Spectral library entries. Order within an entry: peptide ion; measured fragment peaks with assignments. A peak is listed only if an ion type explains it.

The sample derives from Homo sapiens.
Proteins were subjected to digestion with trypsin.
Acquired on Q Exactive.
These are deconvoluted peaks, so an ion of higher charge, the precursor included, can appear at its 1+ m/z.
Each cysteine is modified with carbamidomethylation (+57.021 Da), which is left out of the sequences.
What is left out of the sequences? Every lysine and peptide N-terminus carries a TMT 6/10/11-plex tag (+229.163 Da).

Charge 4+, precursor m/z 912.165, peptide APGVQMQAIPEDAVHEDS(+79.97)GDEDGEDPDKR
110.071(63) immonium H
155.081(23) int PG
175.119(29) y1
230.169(186) cleaved tag
260.105(62) int QM
267.108(29) int HE
273.211(29) a1
301.206(124) b1
331.141(21) int MQA
342.128(83) int PED
382.207(42) int PGVQ
413.164(114) int PEDA
455.280(183) b3
526.352(70) a4
532.375(762) y2
554.348(358) b4
649.292(70) int PEDAVH
682.406(979) b5
726.440(21) y4-18
744.453(999) y4
785.454(23) a6
813.446(394) b6
823.353(25) y13-98(2+)
859.482(18) y5
941.506(198) b7
1012.542(781) b8
1045.543(245) y7
1097.637(23) a9
1108.598(22) b9-17
1125.625(250) b9
1163.488(17) y19-98(2+)
1261.020(22) y20(2+)
1289.609(25) y9
1774.747(77) y14-98
1911.808(310) y15-98
2423.035(772) y20-98
Match confidence: firm, 99%

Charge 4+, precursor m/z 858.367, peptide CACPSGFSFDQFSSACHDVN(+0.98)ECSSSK
110.071(147) immonium H
120.081(525) immonium F
133.043(81) immonium C(cam)
207.113(79) int FS-28
230.170(330) cleaved tag
235.107(47) int FS
253.093(88) int HD
263.102(61) int FD
298.097(47) int CH
350.134(40) int SFD
362.206(57) a1
376.275(195) y1
390.200(103) b1
413.122(55) int CHD
433.244(50) a2
461.237(172) b2
463.307(247) y2
550.339(285) y3
593.273(137) a3
621.268(999) b3
637.372(231) y4
696.817(48) y10(2+)
797.402(235) y5
805.353(206) b5
855.864(38) y13(2+)
862.372(723) b6
926.446(198) y6
981.446(101) a7
1009.441(151) b7
1041.470(592) y7
1078.465(39) b8-18
1096.475(136) b8
1140.538(139) y8
1255.569(145) y9
1358.566(42) b10
1392.636(30) y10
Match confidence: firm, 99%